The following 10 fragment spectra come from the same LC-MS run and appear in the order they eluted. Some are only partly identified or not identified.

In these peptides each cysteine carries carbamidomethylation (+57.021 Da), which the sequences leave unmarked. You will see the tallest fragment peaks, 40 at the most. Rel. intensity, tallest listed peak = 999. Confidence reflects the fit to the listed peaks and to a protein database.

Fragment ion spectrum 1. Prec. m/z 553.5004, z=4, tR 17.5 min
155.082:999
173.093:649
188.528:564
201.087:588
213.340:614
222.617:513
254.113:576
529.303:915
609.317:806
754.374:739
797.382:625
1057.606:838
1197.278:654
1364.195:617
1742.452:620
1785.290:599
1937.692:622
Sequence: EAAEGCSTGMCPLKNNDTKK
Confidence in the match: tentative, 60%
What each peak is:
  173.09 a2
  201.09 b2
  254.11 b3-18
  529.30 y9^2+
  609.32 y10^2+
  797.38 y14^2+
  1057.61 y9

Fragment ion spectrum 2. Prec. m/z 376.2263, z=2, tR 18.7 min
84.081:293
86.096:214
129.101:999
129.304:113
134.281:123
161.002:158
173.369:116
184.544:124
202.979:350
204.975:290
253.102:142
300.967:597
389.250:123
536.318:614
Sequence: KAYGKGK
Confidence in the match: tentative, 60%
What each peak is:
  84.08 K-17 immonium
  129.10 y1-18
  389.25 y4

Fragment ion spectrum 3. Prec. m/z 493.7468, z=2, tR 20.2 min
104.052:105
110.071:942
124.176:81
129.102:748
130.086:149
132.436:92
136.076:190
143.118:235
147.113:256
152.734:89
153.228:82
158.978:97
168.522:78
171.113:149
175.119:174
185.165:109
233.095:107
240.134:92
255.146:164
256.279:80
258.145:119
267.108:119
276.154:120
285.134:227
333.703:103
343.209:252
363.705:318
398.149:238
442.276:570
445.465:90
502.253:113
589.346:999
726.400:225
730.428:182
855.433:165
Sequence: MEHFVAPR
Confidence in the match: confident, 99%
Mods: none; Molecular formula: C44H67N13O11S; Precursor mass error: -1.3 ppm; Share of listed intensity explained: 61%; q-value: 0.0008
What each peak is:
  104.05 M immonium
  110.07 H immonium
  143.12 internal-VA-28
  171.11 internal-VA
  175.12 y1
  233.10 a2
  255.15 y2-17
  267.11 internal-EH
  285.13 internal-HF
  343.21 y3
  363.71 y6^2+
  398.15 b3
  442.28 y4
  589.35 y5
  726.40 y6

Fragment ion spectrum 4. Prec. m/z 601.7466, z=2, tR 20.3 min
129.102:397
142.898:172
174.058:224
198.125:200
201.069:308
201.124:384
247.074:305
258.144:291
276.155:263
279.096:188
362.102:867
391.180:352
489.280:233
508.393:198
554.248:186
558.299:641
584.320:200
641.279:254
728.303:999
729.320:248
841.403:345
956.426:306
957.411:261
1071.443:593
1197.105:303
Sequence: MDDISSYDEK
Confidence in the match: confident, 99%
Mods: none; Molecular formula: C49H75N11O22S; Precursor mass error: -1.9 ppm; Share of listed intensity explained: 66%; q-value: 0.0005
What each peak is:
  129.10 y1-18
  201.12 internal-IS
  247.07 b2
  258.14 y2-18
  276.16 y2
  279.10 internal-YD
  362.10 b3
  391.18 y3
  554.25 y4
  641.28 y5
  728.30 y6
  841.40 y7
  956.43 y8
  1071.44 y9

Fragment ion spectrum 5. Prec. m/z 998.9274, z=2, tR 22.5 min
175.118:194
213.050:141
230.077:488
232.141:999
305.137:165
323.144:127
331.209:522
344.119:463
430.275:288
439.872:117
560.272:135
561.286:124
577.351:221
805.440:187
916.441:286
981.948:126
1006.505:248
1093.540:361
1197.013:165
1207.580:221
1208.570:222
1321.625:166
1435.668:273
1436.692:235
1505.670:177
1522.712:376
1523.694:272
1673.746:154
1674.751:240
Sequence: NDNMSNNNSSNNNFVVGR
Confidence in the match: confident, 99%
Mods: none; Molecular formula: C77H121N29O32S; Precursor mass error: -2.5 ppm; Share of listed intensity explained: 69%; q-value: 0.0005
What each peak is:
  175.12 y1
  213.05 b2-17
  230.08 b2
  232.14 y2
  331.21 y3
  344.12 b3
  430.28 y4
  577.35 y5
  805.44 y7
  1006.51 y9
  1093.54 y10
  1207.58 y11
  1321.63 y12
  1435.67 y13
  1505.67 y14-17
  1522.71 y14

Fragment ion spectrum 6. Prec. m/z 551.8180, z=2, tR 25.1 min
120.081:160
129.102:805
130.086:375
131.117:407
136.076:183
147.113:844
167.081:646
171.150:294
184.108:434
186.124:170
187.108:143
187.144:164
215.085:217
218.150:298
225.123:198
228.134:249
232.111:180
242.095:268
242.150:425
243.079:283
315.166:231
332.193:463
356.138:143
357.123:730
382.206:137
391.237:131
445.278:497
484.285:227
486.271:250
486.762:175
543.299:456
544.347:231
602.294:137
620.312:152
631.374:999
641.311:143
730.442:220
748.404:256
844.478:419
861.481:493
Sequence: LQLKNDMLK
Confidence in the match: confident, 99%
Mods: none; Molecular formula: C48H87N13O14S; Precursor mass error: -0.2 ppm; Share of listed intensity explained: 37%; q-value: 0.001
What each peak is:
  129.10 y1-18
  130.09 y1-17
  147.11 y1
  225.12 b2-17
  242.15 b2
  391.24 y3
  484.29 internal-QLKN
  486.27 y8-18^2+
  486.76 y8-17^2+
  543.30 prec-17^2+
  602.29 y5-18
  620.31 y5
  748.40 y6
  861.48 y7
Likely also present: QMNVSVINAK, 2+, precursor 552.30. Ions: y2 218.15, y3 332.19, y4 445.28, y5 544.35, y6 631.37, y7 730.44

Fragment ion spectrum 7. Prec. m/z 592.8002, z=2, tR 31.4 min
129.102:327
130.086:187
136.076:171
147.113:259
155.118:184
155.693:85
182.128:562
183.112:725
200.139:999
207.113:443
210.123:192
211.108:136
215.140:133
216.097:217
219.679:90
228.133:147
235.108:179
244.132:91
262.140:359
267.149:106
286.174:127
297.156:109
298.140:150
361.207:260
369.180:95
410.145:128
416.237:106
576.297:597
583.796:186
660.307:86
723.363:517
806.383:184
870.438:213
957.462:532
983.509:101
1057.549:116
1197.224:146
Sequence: QVSFFSQVDK
Confidence in the match: confident, 99%
Mods: none; Molecular formula: C54H81N13O17; Precursor mass error: -1.3 ppm; Share of listed intensity explained: 68%; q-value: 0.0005
What each peak is:
  129.10 y1-18
  130.09 y1-17
  147.11 y1
  200.14 a2
  207.11 internal-SF-28
  210.12 b2-18
  211.11 b2-17
  216.10 internal-SQ
  228.13 b2
  235.11 internal-SF
  244.13 y2-18
  262.14 y2
  297.16 b3-18
  298.14 b3-17
  361.21 y3
  576.30 y5
  583.80 prec-18^2+
  723.36 y6
  806.38 b7-18
  870.44 y7
  957.46 y8

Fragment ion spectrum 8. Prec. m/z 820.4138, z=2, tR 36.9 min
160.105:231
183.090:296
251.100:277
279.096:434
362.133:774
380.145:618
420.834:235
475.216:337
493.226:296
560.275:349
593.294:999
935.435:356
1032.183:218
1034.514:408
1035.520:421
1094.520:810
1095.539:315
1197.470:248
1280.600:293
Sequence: DYTLIVVQDPYADK
Confidence in the match: fairly confident, 90%
Mods: none; Molecular formula: C75H114N16O25; Precursor mass error: -0.6 ppm; Share of listed intensity explained: 62%; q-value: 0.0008
What each peak is:
  251.10 a2
  279.10 b2
  362.13 b3-18
  380.15 b3
  475.22 b4-18
  493.23 b4
  593.29 y5
  935.44 y8
  1034.51 y9
  1035.52 y9 M+1

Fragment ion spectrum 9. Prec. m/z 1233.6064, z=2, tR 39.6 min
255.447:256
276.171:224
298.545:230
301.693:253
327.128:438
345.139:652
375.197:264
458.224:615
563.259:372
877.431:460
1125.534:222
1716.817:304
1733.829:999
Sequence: DTQLFKPNGVNIFDSNLGMNNK
Confidence in the match: fairly confident, 90%
Mods: none; Molecular formula: C107H168N30O35S; Precursor mass error: -1.1 ppm; Share of listed intensity explained: 82%; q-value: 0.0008
What each peak is:
  276.17 internal-FK
  327.13 b3-18
  345.14 b3
  375.20 y3
  458.22 b4
  563.26 y5
  877.43 y8
  1716.82 y16-17
  1733.83 y16

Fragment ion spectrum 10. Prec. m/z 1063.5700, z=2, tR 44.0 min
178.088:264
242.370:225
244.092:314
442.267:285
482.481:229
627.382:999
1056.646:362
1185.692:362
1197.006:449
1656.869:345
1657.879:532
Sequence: AGDLLDENLESTLKPLLER
Confidence in the match: fairly confident, 90%
Mods: none; Molecular formula: C92H156N24O33; Precursor mass error: -0.6 ppm; Share of listed intensity explained: 67%; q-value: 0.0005
What each peak is:
  244.09 b3
  627.38 y5
  1056.65 y9
  1185.69 y10
  1656.87 y14
  1657.88 y14 M+1

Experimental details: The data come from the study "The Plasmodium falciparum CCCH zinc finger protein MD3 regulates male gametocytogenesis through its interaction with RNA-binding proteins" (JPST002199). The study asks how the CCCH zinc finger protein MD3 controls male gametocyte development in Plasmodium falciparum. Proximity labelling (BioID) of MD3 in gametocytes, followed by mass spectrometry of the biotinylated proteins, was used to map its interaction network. Sample conditions: organism: Plasmodium falciparum. The digestion used trypsin. The method of fragmentation was HCD.